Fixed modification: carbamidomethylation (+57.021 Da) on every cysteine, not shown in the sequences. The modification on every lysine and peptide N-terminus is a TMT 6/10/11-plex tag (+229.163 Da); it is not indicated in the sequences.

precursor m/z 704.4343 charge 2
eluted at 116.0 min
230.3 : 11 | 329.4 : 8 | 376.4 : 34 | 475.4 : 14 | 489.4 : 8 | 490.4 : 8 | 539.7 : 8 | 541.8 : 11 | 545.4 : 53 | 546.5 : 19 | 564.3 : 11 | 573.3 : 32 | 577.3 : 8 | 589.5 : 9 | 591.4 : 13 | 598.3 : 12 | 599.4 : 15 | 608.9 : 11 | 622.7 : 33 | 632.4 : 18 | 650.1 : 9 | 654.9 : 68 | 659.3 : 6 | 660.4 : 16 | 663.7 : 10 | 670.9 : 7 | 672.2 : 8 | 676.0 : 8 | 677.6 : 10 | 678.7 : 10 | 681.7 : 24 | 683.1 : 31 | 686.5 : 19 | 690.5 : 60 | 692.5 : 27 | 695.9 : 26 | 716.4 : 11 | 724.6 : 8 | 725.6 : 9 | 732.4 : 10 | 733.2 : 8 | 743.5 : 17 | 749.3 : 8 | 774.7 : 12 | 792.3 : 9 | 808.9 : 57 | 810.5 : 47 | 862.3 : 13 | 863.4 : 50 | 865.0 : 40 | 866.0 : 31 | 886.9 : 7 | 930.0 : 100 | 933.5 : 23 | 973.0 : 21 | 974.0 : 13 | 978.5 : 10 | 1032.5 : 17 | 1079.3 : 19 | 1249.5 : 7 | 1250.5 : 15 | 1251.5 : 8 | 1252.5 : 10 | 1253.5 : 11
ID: VTDFGLAVK (very high, 99%)
Modifications: only the fixed ones
Molecular formula: C60[13C]8H112N12[15N]2O17
Precursor error: +0.1 ppm
Explained intensity: 21%
Protein's organism: Homo sapiens
Stretches of unproven order: L6-A7
Peak labels:
ion	m/z
b3	545.4
y6	863.4
y1	376.4
b4	692.5
b7	933.5
b8	1032.5
y2	475.4
y5	716.4
y7	978.5
b5	749.3
b1	329.4
y4	659.3

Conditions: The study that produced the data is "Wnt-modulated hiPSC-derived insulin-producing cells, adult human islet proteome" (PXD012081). The sample analysed here came from Homo sapiens. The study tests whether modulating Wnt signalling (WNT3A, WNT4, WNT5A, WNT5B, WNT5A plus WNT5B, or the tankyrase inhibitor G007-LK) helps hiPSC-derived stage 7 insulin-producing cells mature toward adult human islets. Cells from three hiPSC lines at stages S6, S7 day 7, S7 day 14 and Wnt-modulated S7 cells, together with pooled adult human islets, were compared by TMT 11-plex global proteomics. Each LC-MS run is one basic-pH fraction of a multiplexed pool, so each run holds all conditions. The sample: run type: fraction series; material: hiPSC-derived pancreatic endocrine cells and adult pancreatic islets (mixed in TMT pool); extract: basic pH reversed-phase peptide fraction. The sample was digested using trypsin. Instrument and fragmentation method: Orbitrap Fusion, CID. Expect fragment mass errors of up to 0.5 m/z.